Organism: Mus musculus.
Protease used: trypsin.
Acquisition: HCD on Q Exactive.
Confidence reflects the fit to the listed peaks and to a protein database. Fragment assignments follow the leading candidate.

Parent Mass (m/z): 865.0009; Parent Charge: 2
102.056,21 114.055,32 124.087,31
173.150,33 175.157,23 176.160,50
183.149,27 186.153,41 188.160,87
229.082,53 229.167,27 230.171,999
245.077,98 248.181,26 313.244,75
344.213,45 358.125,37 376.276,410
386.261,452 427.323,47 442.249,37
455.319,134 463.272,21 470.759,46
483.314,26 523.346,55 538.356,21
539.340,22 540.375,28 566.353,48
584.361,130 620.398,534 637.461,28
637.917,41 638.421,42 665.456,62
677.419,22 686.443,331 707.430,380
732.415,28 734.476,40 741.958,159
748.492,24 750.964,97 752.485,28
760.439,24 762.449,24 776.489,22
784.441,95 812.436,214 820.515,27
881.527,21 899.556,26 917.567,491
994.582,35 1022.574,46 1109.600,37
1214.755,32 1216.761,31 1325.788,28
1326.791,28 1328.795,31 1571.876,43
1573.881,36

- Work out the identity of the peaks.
  imm E 102.056 | b1 114.055 | b2 229.082 | whole tag 230.171 | DE internal 245.077 | b3 358.125 | y1 376.276 | PK[+229.1629]-CO internal 427.323 | PK[+229.1629] internal 455.319 | y2 523.346 | EPK[+229.1629]-H2O internal 566.353 | EPK[+229.1629] internal 584.361 | y3 620.398 | y7(2+) 637.917 | y7(2+) 13C 638.421 | PK[+229.1629]PI internal 665.456 | y8(2+) 686.443 | y4 707.430 | y9-H2O(2+) 741.958 | y9(2+) 750.964 | PK[+229.1629]PIS internal 752.485 | a5 784.441 | b5 812.436 | y5 820.515 | y6-H2O 899.556 | y6 917.567 | a7 994.582 | b7 1022.574 | b8 1109.600

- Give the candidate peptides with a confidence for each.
  [+42.0106]-ADEPK[+229.1629]PISPFK[+229.1629]
Match probability: 99%
Also possible: -